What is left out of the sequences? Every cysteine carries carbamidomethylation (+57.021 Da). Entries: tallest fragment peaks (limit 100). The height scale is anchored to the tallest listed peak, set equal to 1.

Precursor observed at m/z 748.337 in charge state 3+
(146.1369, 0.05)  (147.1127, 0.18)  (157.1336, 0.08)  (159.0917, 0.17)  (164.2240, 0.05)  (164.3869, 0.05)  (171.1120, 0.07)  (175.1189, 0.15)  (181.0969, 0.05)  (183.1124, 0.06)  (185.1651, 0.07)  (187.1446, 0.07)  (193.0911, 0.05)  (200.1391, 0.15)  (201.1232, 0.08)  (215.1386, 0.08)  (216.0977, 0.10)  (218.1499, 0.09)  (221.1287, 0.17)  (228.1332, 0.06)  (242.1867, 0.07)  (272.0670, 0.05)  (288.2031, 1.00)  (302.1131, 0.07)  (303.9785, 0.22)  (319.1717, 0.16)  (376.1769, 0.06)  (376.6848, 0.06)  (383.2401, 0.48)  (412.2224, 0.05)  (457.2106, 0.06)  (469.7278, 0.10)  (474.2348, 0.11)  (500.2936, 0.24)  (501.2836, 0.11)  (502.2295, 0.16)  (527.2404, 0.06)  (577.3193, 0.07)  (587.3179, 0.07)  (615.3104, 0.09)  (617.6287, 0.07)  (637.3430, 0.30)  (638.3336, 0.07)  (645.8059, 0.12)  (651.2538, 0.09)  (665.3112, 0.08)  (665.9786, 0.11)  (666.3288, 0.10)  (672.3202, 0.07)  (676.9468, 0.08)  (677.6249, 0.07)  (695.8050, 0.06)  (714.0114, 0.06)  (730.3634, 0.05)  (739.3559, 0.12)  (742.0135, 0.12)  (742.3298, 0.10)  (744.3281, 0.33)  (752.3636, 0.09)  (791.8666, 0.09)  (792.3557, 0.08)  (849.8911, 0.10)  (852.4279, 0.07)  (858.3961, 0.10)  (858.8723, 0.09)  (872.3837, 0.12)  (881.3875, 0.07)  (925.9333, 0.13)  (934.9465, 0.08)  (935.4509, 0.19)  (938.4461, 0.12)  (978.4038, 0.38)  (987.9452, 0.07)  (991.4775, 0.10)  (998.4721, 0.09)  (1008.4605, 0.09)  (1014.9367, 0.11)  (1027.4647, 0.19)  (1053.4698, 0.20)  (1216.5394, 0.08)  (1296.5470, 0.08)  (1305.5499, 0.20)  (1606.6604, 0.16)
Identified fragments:
ion	m/z
y1	175.1189
y2	288.2031
y5	637.3430
y5++	319.1717
y6	752.3636
y6++	376.6848
y7	938.4461
y7++	469.7278
y8	1053.4698
y8++	527.2404
y9	1216.5394
b2	216.0977
b6	744.3281
b8	1027.4647
b10	1305.5499
b12	1606.6604
b15++	978.4038
precursor-H2O+++	742.3298
internal-WYDW	651.2538
imm(W)	159.0917
Rank 1: SQQERDPWYDWDHPDLR
Est. probability: 0.99
Lower-ranked matches: none close
Modifications: none; Formula: C99H135N29O32; Explained intensity: 40%; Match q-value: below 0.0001; Source protein: NADH dehydrogenase [ubiquinone] 1 beta subcomplex subunit 8, mitochondrial (NDUFB8, Q02372); Protein's organism: Bos taurus; Precursor neutral mass: 2241.989 Da; Order taken from the database: S1-Q2, Q3-D6, P7-W8, H13-D15

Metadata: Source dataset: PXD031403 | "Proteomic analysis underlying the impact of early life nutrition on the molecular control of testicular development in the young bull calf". Taxon: Bos taurus. Sample conditions: material: testes parenchyma. Proteolytic enzyme: trypsin. Measured on Q Exactive (HCD).